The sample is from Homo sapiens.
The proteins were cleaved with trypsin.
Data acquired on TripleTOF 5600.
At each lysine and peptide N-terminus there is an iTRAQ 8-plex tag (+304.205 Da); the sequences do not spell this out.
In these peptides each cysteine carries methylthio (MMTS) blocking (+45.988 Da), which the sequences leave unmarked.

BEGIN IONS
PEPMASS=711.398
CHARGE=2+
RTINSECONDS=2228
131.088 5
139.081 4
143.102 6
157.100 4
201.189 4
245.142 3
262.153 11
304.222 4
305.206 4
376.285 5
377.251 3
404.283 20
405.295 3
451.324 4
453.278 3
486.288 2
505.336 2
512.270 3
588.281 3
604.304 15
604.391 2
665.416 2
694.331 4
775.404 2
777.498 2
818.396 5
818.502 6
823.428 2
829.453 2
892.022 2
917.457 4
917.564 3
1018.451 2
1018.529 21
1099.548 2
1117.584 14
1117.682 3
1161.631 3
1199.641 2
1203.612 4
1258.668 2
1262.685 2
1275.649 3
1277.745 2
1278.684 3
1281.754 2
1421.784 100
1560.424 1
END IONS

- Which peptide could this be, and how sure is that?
  VTVVDVNESR [near certain, 99%]

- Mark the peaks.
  {"y2": 262.153, "a1": 376.285, "b1": 404.283, "b2": 505.336, "y5": 604.304, "b3": 604.391, "y7": 818.396, "b5": 818.502, "y8": 917.457, "b6": 917.564, "y9": 1018.529}

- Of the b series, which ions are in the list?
  b1, b2, b3, b5 and b6.

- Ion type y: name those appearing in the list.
  y2, y5, y7, y8 and y9.